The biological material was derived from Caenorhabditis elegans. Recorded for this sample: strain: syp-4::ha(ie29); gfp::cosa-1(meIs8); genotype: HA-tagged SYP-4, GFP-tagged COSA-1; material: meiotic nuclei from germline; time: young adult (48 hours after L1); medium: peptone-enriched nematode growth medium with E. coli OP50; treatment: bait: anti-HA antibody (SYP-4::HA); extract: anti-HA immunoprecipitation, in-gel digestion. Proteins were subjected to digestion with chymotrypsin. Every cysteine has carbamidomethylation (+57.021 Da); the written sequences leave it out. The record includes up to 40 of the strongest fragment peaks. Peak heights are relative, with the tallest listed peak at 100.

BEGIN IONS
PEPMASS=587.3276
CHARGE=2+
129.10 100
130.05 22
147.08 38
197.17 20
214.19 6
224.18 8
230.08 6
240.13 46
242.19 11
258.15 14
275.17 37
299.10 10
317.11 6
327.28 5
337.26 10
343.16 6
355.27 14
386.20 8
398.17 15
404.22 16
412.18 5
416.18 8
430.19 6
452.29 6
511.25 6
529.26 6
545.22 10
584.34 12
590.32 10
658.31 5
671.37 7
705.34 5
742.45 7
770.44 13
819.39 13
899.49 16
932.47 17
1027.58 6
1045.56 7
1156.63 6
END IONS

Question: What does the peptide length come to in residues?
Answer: The peptide has 10 residues.

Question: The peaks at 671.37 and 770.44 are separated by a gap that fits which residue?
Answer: With a residue mass of 99.07, valine (V) matches the gap of 99.07.

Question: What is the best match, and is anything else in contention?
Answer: KLINDSVEKQ
Probability correct: 99%
Close rivals: none in contention

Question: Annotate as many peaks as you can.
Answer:
y1 147.08
y2 275.17
y1-NH3 130.05
y8 932.47
b8 899.49
y3 404.22
b3 355.27
y2-NH3 258.15
b7 770.44
y7 819.39
b5 584.34
b2 242.19
y5 590.32
b3-H2O 337.26
int(NDS-H2O) 299.10
b2-H2O 224.18
int(NDSV) 416.18
y3-H2O 386.20
b6 671.37
y9 1045.56
a7 742.45
int(INDS) 430.19
int(NDS) 317.11
int(ND) 230.08
int(IND) 343.16
a2 214.19
b4-NH3 452.29
b9 1027.58
y6 705.34
a3 327.28

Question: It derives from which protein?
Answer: ATP synthase F(0) complex subunit B1, mitochondrial (asb-1, Q20053), residues 269 to 278.